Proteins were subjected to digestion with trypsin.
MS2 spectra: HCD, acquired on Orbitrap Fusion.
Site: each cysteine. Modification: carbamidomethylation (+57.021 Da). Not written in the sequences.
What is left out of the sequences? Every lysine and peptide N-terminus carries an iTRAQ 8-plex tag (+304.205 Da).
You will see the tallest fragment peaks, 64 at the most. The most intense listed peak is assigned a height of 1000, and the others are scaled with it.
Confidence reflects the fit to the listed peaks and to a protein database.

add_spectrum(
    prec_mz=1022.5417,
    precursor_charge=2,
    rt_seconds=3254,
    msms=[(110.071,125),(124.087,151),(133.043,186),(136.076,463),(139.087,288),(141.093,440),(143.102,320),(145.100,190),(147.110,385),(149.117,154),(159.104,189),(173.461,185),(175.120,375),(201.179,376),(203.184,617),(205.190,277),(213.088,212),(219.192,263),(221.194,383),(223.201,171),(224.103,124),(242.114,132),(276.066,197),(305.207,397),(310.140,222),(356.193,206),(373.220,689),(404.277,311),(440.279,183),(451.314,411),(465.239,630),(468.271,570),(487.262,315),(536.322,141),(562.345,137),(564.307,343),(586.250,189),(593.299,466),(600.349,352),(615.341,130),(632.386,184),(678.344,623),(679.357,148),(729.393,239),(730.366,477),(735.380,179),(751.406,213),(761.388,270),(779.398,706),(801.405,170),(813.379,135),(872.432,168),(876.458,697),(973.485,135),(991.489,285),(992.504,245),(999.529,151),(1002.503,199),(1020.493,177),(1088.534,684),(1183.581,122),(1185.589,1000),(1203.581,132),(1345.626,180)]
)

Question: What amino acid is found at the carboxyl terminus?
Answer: K (lysine).

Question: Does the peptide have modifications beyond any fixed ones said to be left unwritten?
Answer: Negative.

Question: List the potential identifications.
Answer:
* YFDAATTEYVQK: very high

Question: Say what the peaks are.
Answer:
136.076  imm. Y
440.279  a1
451.314  y1
468.271  b1
562.345  y2-17
615.341  b2
730.366  b3
801.405  b4
872.432  b5
973.485  b6
1203.581  b8